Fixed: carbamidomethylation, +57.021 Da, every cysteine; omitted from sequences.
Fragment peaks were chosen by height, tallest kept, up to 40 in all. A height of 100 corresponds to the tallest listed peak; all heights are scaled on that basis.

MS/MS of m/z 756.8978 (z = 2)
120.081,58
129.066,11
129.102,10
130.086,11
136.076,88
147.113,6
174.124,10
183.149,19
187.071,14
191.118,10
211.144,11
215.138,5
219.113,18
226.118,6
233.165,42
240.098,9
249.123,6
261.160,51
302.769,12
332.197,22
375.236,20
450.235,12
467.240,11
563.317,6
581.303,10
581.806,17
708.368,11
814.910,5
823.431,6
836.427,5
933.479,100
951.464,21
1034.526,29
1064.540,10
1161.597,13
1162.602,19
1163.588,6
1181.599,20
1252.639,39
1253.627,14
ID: IFAFTPQFADLSR (confidence 0.99)
Molecular formula: C72H105N17O19; Monoisotopic mass: 1511.7773 Da; Intensity explained: 59%; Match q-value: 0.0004; Neutral mass: 1511.781 Da; Order taken from the database: I1-F2, F8-D10, L11-R13
Fragment assignments:
F immonium: 120.081
int. AD: 187.071
int. FA-CO: 191.118
int. FA: 219.113
int. PQ: 226.118
a2: 233.165
int. FT: 249.123
b2: 261.160
b3: 332.197
y3: 375.236
y8++: 467.240
y6: 708.368
y7: 836.427
y8: 933.479
y9: 1034.526
y10-H2O: 1163.588
y10: 1181.599
y11: 1252.639

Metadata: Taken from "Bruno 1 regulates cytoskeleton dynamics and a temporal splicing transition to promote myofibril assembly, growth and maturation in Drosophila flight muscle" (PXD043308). Sample organism: Drosophila melanogaster. Conditions of this sample: material: flight muscle. Proteins were proteolysed with trypsin. Acquisition: HCD on Q Exactive HF.